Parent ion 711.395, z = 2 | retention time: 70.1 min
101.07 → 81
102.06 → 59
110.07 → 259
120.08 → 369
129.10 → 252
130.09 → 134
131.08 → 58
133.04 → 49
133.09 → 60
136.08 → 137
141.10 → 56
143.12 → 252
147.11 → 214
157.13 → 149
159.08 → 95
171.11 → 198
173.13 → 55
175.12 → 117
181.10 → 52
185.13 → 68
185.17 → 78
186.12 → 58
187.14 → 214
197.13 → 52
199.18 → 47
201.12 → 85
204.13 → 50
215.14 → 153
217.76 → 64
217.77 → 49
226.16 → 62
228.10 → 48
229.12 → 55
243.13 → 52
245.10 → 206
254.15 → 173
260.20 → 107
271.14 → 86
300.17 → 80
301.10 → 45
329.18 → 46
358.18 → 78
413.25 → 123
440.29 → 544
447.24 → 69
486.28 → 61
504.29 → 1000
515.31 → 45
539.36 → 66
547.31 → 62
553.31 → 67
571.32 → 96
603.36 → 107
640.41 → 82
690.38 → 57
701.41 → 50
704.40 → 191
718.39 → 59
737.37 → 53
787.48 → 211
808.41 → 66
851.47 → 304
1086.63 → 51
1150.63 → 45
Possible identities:
1. GTLGK(+114.04)FTVPM(+15.99)LK | high, 99%
PTMs: a diglycine remnant of ubiquitin on K5 and oxidation on M10; Source protein: X-ray repair cross-complementing protein 6 (XRCC6, P12956); Residues: 571-582; Measured neutral mass: 1420.775 Da; Order taken from the database: G1-T2, P9-M10
Fragment matches: 120.08 = F immonium; 129.10 = y1-H2O; 130.09 = y1-NH3; 131.08 = a2; 147.11 = y1; 159.08 = b2; 254.15 = b3-H2O; 260.20 = y2; 329.18 = b4; 358.18 = int(PM(+15.99)L); 413.25 = int(LGK(+114.04)); 440.29 = y4-CH4SO; 447.24 = int(GK(+114.04)F); 486.28 = y4-H2O; 504.29 = y4; 515.31 = y8-CH4SO++; 539.36 = y5-CH4SO; 547.31 = y8++; 553.31 = b5-H2O; 571.32 = b5; 603.36 = y5; 640.41 = y6-CH4SO; 704.40 = y6; 718.39 = b6; 787.48 = y7-CH4SO; 851.47 = y7; 1086.63 = y9-CH4SO; 1150.63 = y9

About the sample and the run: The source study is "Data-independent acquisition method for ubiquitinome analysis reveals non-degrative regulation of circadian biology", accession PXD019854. Species sampled: Homo sapiens. Conditions of this sample: strain: U2OS; material: cells; treatment: MG132 (proteasome inhibitor); dose: 10 µM; time: 4 h; medium: DMEM with 10% fetal bovine serum; extract: diGly (K-ε-GG) antibody enrichment; fraction: pool P1. Proteins were cut into peptides with trypsin. MS2 spectra: HCD, acquired on Q Exactive.